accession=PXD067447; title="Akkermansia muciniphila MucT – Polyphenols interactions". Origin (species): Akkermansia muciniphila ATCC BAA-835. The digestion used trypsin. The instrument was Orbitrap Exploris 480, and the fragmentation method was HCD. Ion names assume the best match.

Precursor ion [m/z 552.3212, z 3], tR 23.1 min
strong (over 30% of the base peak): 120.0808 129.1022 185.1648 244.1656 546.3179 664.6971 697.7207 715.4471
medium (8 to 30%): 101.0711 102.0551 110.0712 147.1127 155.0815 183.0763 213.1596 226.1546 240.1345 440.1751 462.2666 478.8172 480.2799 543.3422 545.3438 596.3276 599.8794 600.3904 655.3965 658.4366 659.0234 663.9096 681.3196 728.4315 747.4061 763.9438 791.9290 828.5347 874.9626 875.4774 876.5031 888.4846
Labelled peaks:
y1 +K	147.1127
y4 +ERL	545.3438
y5 +I	658.4366
y6 +G	715.4471
y7 +I	828.5347
y8 2+ +K	478.8172
y9 2+ +E	543.3422
y10 2+ +L	599.8794
y11 2+ +Q	663.9096
y12 2+ +E	728.4315
y13 2+ +A	763.9438
y1-H2O	129.1022
y11-NH3 2+	655.3965
b2-NH3	183.0763
b4-NH3	440.1751
b6-H2O	681.3196
a1	101.0711
prec-H2O 3+	546.3179
Imm-E	102.0551
Possible peptides:
1. QAEQLEKIGIERLK (99%)
PTMs: none
Formula: C72H127N21O23
Monoisotopic mass: 1653.9414 Da
Matched intensity: 49%
Protein match: DNA-directed RNA polymerase subunit beta' (rpoC, B2UQY1)
Protein positions: 870-883
Protein's organism: Akkermansia muciniphila
Neutral mass: 1653.942 Da